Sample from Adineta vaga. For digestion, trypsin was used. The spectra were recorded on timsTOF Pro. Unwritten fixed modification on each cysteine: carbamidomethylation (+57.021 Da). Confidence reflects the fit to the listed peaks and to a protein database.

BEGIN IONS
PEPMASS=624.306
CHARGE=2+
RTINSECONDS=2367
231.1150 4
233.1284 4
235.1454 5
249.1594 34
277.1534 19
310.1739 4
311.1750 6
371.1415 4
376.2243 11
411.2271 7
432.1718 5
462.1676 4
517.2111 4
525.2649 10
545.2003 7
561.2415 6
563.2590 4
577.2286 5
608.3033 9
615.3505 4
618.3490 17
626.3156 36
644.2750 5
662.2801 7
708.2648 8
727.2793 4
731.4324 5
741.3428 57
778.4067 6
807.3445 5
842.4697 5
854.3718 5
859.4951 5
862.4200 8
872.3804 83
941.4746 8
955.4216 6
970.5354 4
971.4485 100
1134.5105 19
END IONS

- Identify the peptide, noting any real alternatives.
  {"LYVMDTNTYK": "99%"}

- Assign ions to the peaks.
  int(VM) (231.1150), a(2) (249.1594), b(2) (277.1534), y(2) (310.1739), b(3) (376.2243), y(3) (411.2271), int(DTNT) (432.1718), int(MDTN) (462.1676), y(4) (525.2649), y(5)-H2O (608.3033), y(5) (626.3156), y(6) (741.3428), y(7)-H2O (854.3718), y(7) (872.3804), y(8) (971.4485), y(9) (1134.5105)